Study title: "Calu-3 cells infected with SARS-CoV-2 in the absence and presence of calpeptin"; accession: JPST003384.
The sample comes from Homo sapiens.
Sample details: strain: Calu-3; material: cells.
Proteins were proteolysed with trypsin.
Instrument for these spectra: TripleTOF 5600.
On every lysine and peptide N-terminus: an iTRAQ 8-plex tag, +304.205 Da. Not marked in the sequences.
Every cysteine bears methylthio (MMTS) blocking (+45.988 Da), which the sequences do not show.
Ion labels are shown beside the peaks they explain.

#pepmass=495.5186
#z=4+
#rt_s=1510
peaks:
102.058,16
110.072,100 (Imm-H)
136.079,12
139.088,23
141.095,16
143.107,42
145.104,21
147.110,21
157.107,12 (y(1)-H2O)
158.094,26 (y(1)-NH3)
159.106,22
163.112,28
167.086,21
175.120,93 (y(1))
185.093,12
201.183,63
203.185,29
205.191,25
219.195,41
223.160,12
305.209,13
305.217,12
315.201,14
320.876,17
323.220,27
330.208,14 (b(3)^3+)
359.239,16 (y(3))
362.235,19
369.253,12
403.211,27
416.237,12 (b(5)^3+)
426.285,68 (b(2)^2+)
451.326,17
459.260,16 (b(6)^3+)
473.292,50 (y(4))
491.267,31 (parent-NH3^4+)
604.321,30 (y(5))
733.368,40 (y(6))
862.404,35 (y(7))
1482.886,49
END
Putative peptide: KNHEEEMNALR
Certainty: 99%
Modifications: only the fixed ones
Elemental formula: C69[13C]14H139N25[15N]2O26S
Calculated mass: 1978.0516 Da
Measured neutral mass: 1978.045 Da